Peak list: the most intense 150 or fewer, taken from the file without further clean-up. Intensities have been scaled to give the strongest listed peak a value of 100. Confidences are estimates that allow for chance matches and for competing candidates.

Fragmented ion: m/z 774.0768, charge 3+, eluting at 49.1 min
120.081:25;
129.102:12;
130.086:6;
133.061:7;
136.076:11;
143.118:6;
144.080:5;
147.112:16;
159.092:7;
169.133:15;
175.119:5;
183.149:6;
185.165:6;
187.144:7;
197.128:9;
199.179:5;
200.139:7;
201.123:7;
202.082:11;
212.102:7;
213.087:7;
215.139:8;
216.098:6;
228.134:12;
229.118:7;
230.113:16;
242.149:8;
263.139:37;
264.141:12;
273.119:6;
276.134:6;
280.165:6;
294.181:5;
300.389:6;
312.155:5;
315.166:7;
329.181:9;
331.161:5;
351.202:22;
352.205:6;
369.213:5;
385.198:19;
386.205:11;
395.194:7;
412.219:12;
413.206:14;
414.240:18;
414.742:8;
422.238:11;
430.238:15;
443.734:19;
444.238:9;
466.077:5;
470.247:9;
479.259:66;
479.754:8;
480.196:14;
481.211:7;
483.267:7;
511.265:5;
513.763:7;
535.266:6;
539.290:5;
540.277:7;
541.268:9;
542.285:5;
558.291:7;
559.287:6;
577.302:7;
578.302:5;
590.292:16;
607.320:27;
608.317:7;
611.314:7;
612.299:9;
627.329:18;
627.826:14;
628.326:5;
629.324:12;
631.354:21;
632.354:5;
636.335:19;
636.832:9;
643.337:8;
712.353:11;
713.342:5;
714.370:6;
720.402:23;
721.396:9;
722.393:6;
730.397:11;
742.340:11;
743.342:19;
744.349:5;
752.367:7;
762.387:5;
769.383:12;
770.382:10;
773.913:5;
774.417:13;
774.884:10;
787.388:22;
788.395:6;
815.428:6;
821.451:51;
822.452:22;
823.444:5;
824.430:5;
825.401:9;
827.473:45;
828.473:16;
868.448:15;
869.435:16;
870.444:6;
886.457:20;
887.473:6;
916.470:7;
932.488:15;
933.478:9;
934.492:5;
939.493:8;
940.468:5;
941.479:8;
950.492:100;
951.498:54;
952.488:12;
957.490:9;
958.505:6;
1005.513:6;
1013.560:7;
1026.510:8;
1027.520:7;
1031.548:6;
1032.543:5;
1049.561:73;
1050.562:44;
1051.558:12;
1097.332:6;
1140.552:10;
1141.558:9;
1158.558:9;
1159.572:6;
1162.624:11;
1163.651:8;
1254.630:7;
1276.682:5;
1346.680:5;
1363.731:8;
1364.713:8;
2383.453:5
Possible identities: {"QTTVQATGVASNLVETIQGAGFK": 0.99}
Calculated monoisotopic mass: 2319.2070 Da | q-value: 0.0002 | Neutral mass: 2319.209 Da | Stretches of unproven order: Q1-T2, V4-Q5, T7-G8
Fragment assignments: 147.112 = y1, 294.181 = y2, 351.202 = y3, 422.238 = y4, 479.259 = y5, 607.320 = y6, 720.402 = y7, 821.451 = y8, 950.492 = y9, 1049.561 = y10, 1162.624 = y11, 1276.682 = y12, 1363.731 = y13, 230.113 = b2, 331.161 = b3, 558.291 = b5, 629.324 = b6, 787.388 = b8, 886.457 = b9, 957.490 = b10, 1158.558 = b12, 129.102 = y1-H2O, 130.086 = y1-NH3, 590.292 = y6-NH3, 932.488 = y9-H2O, 933.478 = y9-NH3, 1031.548 = y10-H2O, 1346.680 = y13-NH3, 212.102 = b2-H2O, 213.087 = b2-NH3, 412.219 = b4-H2O, 413.206 = b4-NH3, 540.277 = b5-H2O, 541.268 = b5-NH3, 611.314 = b6-H2O, 612.299 = b6-NH3, 712.353 = b7-H2O, 713.342 = b7-NH3, 769.383 = b8-H2O, 868.448 = b9-H2O, 869.435 = b9-NH3, 939.493 = b10-H2O, 940.468 = b10-NH3, 1026.510 = b11-H2O, 1140.552 = b12-H2O, 1254.630 = b13-NH3, 187.144 = internal TI-CO, 197.128 = internal TI-H2O, 200.139 = internal VQ-CO, 201.123 = internal TV, 202.082 = internal SN, 215.139 = internal TI, 228.134 = internal VQ, 229.118 = internal VE, 242.149 = internal IQ, 273.119 = internal ASN, 276.134 = internal AGF, 315.166 = internal SNL, 329.181 = internal TVQ, 386.205 = internal ASNL, 120.081 = immonium F, 352.205 = y3 isotope, 770.382 = b8-H2O isotope, 788.395 = b8 isotope, 822.452 = y8 isotope, 870.444 = b9-NH3 isotope, 951.498 = y9 isotope, 1027.520 = b11-H2O isotope, 1032.543 = y10-H2O isotope, 1050.562 = y10 isotope, 1051.558 = y10 2nd isotope, 1141.558 = b12-H2O isotope

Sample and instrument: Sample source (organism): Arabidopsis thaliana. The enzyme used for digestion was trypsin. Peptides were fragmented with HCD and the spectra were recorded on Q Exactive.